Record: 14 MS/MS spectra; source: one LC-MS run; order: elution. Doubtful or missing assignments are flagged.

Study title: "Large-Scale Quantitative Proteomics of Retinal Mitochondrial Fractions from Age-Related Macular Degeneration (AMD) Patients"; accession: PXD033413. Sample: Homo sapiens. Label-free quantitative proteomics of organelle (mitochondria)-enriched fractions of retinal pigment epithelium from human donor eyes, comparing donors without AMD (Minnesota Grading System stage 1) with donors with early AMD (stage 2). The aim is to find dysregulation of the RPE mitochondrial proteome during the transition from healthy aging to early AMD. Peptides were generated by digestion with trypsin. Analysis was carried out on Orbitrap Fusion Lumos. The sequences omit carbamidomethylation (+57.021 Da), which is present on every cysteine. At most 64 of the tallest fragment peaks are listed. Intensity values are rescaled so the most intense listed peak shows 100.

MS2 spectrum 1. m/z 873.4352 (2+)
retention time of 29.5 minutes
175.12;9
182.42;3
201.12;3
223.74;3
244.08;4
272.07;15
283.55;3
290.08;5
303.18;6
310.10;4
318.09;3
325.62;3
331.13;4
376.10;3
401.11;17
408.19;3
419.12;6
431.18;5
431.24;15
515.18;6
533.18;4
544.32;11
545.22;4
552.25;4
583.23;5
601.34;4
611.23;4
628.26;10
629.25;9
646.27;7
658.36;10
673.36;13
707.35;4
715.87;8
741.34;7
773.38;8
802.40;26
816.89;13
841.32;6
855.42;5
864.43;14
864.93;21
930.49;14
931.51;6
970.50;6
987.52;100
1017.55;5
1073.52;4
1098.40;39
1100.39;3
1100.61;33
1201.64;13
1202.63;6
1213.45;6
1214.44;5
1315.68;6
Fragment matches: 175.12 = y1, 303.18 = y2, 431.24 = y3, 544.32 = y4, 673.36 = y5, 802.40 = y6, 930.49 = y7, 987.52 = y8, 1100.61 = y9, 1201.64 = y10, 601.34 = y10++, 1315.68 = y11, 658.36 = y11++, 715.87 = y12++, 773.38 = y13++, 816.89 = y14++, 201.12 = b2, 431.18 = b4, 545.22 = b5, 646.27 = b6, 1073.52 = b10, 970.50 = y8-NH3, 707.35 = y12-NH3++, 628.26 = b6-H2O, 629.25 = b6-NH3, 741.34 = b7-H2O, 864.43 = precursor-H2O++, 864.93 = precursor-NH3++, 318.09 = internal SDD, 331.13 = internal DNT
Putative IDs:
- LSDDNTIGKEEIQQR: very high, 99%
PTMs: none | Calculated mass: 1744.8592 Da | Precursor mass error: -1.9 ppm | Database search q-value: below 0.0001 | Protein match: Spectrin alpha chain, non-erythrocytic 1 (SPTAN1, Q13813) | Order taken from the database: none

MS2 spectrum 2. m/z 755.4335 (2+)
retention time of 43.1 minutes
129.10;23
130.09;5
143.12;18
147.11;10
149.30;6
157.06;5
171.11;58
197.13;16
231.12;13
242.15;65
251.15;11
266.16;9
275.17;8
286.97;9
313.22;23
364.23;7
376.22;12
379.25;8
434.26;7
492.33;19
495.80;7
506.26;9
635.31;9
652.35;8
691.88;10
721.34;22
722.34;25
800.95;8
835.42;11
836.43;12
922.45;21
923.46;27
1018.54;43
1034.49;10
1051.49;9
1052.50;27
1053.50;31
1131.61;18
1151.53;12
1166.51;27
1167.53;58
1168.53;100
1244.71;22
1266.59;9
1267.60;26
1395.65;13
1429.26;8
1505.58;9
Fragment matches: 147.11 = y1, 434.26 = y4, 1018.54 = y10, 1131.61 = y11, 1244.71 = y12, 266.16 = b2, 379.25 = b3, 492.33 = b4, 129.10 = y1-H2O, 130.09 = y1-NH3
Putative IDs:
- KHLLPVTTADLSSK: high, 90%
PTMs: none | Calculated mass: 1508.8562 Da | Precursor mass error: -2.5 ppm | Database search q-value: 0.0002 | Protein match: Solute carrier family 35 member E1 (SLC35E1, Q96K37) | Order taken from the database: K1-H2, P5-D10, L11-S13

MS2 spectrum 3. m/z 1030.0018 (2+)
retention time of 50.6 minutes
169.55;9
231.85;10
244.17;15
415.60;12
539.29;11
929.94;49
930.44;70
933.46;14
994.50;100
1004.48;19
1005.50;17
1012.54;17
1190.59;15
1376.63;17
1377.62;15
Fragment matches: 244.17 = y2, 539.29 = y5, 933.46 = y8, 1004.48 = y9, 1376.63 = y12, 929.94 = y18++, 930.44 = y18++ isotope
Putative IDs:
- LSPGGSLADAWAHQEGTHPK: high, 90%
PTMs: none | Calculated mass: 2057.9919 Da | Precursor mass error: -1.4 ppm | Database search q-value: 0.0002 | Protein match: Serine/threonine-protein kinase TBK1 (TBK1, Q9UHD2) | Order taken from the database: L1-S2, P3-A8, D9-W11, H13-E15, G16-H18, P19-K20

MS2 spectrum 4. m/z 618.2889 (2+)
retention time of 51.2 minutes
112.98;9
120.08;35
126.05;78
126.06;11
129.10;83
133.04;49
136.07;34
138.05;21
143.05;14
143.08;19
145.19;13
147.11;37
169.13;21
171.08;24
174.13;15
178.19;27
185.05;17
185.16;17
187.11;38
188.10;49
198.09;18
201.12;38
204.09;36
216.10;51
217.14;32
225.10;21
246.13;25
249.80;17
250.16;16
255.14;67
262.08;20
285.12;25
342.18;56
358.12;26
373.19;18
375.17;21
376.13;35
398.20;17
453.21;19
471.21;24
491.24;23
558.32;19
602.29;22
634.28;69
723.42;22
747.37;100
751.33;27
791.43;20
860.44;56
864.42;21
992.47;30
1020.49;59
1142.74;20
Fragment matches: 255.14 = y2, 342.18 = y3, 471.21 = y4, 634.28 = y5, 747.37 = y6, 860.44 = y7, 1020.49 = y8, 216.10 = b2, 376.13 = b3, 602.29 = b5, 453.21 = y4-H2O, 198.09 = b2-H2O, 358.12 = b3-H2O, 188.10 = a2, 225.10 = internal SH, 262.08 = internal TC, 133.04 = immonium C(cam), 136.07 = immonium Y
Putative IDs:
- NTCIIYESHV: very high, 99%
PTMs: only the fixed ones | Calculated mass: 1234.5652 Da | Precursor mass error: -1.6 ppm | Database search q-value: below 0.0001 | Protein match: Microfibrillar-associated protein 3-like (MFAP3L, O75121) | Order taken from the database: N1-T2, H9-V10

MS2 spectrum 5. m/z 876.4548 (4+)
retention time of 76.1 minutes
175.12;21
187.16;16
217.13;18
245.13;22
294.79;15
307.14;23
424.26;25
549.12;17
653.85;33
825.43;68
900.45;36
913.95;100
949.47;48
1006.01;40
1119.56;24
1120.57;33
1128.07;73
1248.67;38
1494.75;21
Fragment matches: 175.12 = y1, 913.95 = y17++, 949.47 = y18++, 1006.01 = y19++, 1128.07 = y21++, 825.43 = b7, 1120.57 = b10, 1248.67 = b11, 1119.56 = y21-NH3++, 217.13 = internal PF-CO, 245.13 = internal PF, 424.26 = internal PPTK
Putative IDs:
- ETPRPLMPPTKPFLAPETTSPGDRVETPVGER: low, 60%
- another sequence or form: low, 40%

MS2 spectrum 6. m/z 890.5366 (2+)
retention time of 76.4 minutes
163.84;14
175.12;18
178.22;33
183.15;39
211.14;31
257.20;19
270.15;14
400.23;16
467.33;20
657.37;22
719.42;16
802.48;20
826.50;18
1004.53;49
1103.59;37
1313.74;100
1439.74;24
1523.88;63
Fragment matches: 175.12 = y1, 802.48 = y7, 1004.53 = y9, 1103.59 = y10, 1313.74 = y12, 657.37 = y12++, 1523.88 = y14, 826.50 = y15++, 257.20 = b2, 467.33 = b4, 183.15 = internal PL-CO, 211.14 = internal PL
Putative IDs:
- KKPLPLVSDLSLVQSR: high, 90%
PTMs: none | Calculated mass: 1779.0618 Da | Precursor mass error: -1.8 ppm | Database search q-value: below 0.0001 | Protein match: Protein unc-13 homolog B (UNC13B, O14795) | Order taken from the database: P3-L4, P5-L6, S8-D9, L10-S15

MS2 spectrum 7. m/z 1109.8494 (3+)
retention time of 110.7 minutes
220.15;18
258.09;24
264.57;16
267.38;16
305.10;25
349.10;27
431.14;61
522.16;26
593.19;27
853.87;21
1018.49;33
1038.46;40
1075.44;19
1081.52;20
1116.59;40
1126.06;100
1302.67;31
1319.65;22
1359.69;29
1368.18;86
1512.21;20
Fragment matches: 1116.59 = y9, 1302.67 = y11, 1126.06 = y20++, 1319.65 = y24++, 1368.18 = y25++, 1512.21 = y28++, 305.10 = b2, 522.16 = b4, 593.19 = b5, 1359.69 = y25-NH3++
Putative IDs:
- (ac)-MMCGAPSATQPATAETQHIADQVRSQLEEK: low, 60%
- another sequence or form: low, 40%

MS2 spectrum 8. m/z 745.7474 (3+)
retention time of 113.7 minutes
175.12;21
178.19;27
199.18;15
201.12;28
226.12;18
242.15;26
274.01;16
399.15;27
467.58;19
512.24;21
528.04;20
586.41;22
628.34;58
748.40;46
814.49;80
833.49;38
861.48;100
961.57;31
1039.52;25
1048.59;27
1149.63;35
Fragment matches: 175.12 = y1, 586.41 = y5, 814.49 = y7, 961.57 = y8, 1048.59 = y9, 1149.63 = y10, 748.40 = b6, 861.48 = b7, 833.49 = a7, 201.12 = internal TV, 226.12 = internal PQ
Putative IDs:
- YRDTVLLPQTSFPMKLLGR: high, 90%
PTMs: none | Calculated mass: 2234.2245 Da | Precursor mass error: -1.9 ppm | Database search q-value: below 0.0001 | Protein match: Isoleucine--tRNA ligase, mitochondrial (IARS2, Q9NSE4) | Order taken from the database: Y1-L6, P8-Q9, P13-M14, K15-G18

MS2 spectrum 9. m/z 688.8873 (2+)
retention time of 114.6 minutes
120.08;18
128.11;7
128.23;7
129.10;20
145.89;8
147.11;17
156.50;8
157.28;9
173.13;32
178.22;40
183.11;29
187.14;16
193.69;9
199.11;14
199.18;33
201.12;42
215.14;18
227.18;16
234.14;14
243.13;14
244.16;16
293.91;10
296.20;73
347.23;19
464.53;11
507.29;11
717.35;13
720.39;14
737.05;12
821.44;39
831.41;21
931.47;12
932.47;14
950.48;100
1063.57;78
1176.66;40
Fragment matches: 147.11 = y1, 234.14 = y2, 347.23 = y3, 720.39 = y6, 821.44 = y7, 950.48 = y8, 1063.57 = y9, 1176.66 = y10, 201.12 = b2, 129.10 = y1-H2O, 932.47 = y8-H2O, 183.11 = b2-H2O, 296.20 = b3-H2O, 173.13 = a2, 187.14 = internal TL-CO, 199.18 = internal LL-CO, 215.14 = internal TL, 227.18 = internal LL, 243.13 = internal LE
Putative IDs:
- VTLLETEMLLSK: very high, 99%
PTMs: none | Calculated mass: 1375.7633 Da | Precursor mass error: -2.3 ppm | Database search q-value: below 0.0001 | Protein match: Centrosomal protein of 44 kDa (CEP44, Q9C0F1) | Order taken from the database: V1-T2, E7-L9

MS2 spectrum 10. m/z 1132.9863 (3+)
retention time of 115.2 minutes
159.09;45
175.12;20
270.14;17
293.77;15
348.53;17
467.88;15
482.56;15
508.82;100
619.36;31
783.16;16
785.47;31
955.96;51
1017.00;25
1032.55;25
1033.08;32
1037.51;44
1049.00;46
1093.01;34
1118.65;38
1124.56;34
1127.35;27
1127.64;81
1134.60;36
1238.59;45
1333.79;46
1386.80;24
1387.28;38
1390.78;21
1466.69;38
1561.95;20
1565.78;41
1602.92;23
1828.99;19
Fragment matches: 175.12 = y1, 619.36 = y5, 508.82 = y8++, 1386.80 = y25++, 1333.79 = b14, 1602.92 = b17, 270.14 = internal PAT
Putative IDs:
- GVAGALRPLVQATVPATPEQPVLDLKRPFLSR: low, 60%
- another sequence or form: low, 40%

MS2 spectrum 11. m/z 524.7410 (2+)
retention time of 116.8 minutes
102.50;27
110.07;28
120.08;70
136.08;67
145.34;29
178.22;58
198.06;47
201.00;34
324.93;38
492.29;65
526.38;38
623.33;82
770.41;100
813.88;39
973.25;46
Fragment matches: 492.29 = y4, 623.33 = y5, 770.41 = y6, 120.08 = immonium F
Putative IDs:
- M(ox)MFMGFIR: low, 55%
- MM(ox)FMGFIR: very low, 30%
Protein match: Peroxiredoxin-like 2A (PRXL2A, Q9BRX8)

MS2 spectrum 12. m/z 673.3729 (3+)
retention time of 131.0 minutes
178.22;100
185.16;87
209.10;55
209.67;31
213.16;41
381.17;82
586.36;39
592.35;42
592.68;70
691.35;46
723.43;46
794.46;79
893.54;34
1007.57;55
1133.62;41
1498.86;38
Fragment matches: 586.36 = y5, 723.43 = y6, 794.46 = y7, 893.54 = y8, 1007.57 = y9, 381.17 = b3
Putative IDs:
- GWHALVSFLNVAHNAILR: high, 90%
PTMs: none | Calculated mass: 2017.1010 Da | Precursor mass error: -2.0 ppm | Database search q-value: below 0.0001 | Protein match: Retinal-specific phospholipid-transporting ATPase ABCA4 (ABCA4, P78363) | Order taken from the database: G1-H3, A4-L9, N14-R18

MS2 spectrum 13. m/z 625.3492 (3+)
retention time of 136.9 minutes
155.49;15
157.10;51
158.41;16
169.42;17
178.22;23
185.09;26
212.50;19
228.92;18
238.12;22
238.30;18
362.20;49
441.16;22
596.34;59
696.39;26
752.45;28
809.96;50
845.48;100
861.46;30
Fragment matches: 362.20 = y4, 861.46 = y8, 752.45 = y13++, 809.96 = y14++, 845.48 = y15++, 596.34 = y16+++, 185.09 = b2, 238.12 = b3-H2O, 157.10 = a2
Putative IDs:
- SPADLIRFIEELKGGTK: high, 90%
PTMs: none | Calculated mass: 1873.0309 Da | Precursor mass error: -2.7 ppm | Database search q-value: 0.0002 | Protein match: Protein OS-9 (OS9, Q13438) | Order taken from the database: L5-I9, E10-K13, G14-K17

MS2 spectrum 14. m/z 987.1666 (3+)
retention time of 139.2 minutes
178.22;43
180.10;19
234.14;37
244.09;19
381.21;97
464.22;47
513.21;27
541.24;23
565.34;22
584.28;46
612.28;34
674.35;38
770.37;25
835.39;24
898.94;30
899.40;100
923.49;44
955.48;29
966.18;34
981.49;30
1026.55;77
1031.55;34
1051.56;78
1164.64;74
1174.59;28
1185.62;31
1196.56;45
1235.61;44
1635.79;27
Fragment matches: 234.14 = y2, 381.21 = y3, 565.34 = y5, 923.49 = y8, 1051.56 = y9, 1164.64 = y10, 1174.59 = y21++, 513.21 = b4, 612.28 = b5, 899.40 = b8, 1196.56 = b11, 835.39 = b8-CH4SO, 584.28 = a5, 981.49 = precursor-NH3+++, 244.09 = internal DQ
Putative IDs:
- LM(ox)DHVGTEPSIKEDQVIQLMNAIFSK: high, 90%
PTMs: oxidation on M2 | Calculated mass: 2958.4831 Da | Precursor mass error: -1.7 ppm | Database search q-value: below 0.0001 | Protein match: Dolichyl-diphosphooligosaccharide--protein glycosyltransferase subunit 2 (RPN2, P04844) | Order taken from the database: L1-H4, G6-E8, P9-I11, K12-V16, L19-N21, A22-I23, S25-K26